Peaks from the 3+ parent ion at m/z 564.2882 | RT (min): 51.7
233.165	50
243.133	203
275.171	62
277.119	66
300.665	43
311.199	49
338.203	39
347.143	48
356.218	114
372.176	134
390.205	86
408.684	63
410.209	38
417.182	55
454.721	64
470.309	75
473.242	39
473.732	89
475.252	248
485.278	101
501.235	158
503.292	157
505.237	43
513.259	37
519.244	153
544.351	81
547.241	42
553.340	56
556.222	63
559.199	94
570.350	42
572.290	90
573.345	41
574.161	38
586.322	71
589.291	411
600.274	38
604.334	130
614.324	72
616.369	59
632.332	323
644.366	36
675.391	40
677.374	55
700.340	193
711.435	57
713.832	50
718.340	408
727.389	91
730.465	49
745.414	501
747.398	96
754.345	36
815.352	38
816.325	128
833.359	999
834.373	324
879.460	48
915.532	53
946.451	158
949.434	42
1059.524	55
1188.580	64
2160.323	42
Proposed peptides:
  LELFELIDENEAAGK | 0.99
Calculated mass: 1689.8461 Da | Share of listed intensity explained: 67% | Bond coverage: 10 of 14 | Source protein: Ferritin (SAMN05444388_109126, A0A1M5S586) | Location: 147-161 | Organism: Flavobacterium johnsoniae | Observed mass: 1689.843 Da | Order not fixed by the main ion series: L1-E2, E11-A12, A13-K15
Explained peaks:
| m/z | ion |
|---|---|
| 833.359 | y8 |
| 745.414 | b6 |
| 589.291 | y6 |
| 718.340 | y7 |
| 632.332 | b5 |
| 475.252 | y5 |
| 243.133 | b2 |
| 700.340 | y7-H2O |
| 946.451 | y9 |
| 503.292 | b4 |
| 519.244 | ELFE internal |
| 604.334 | a5 |
| 816.325 | y8-NH3 |
| 356.218 | b3 |
| 485.278 | b4-H2O |
| 727.389 | b6-H2O |
| 473.732 | y9^2 |
| 390.205 | ELF internal |
| 614.324 | b5-H2O |
| 277.119 | FE internal |
| 1188.580 | y11 |
| 275.171 | y3 |
| 1059.524 | y10 |
| 417.182 | y8^2 |
| 338.203 | b3-H2O |
| 815.352 | y8-H2O |

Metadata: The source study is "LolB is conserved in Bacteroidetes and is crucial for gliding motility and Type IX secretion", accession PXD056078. Sample source (organism): Flavobacterium johnsoniae. Digestion enzyme: trypsin. Acquired on timsTOF Pro.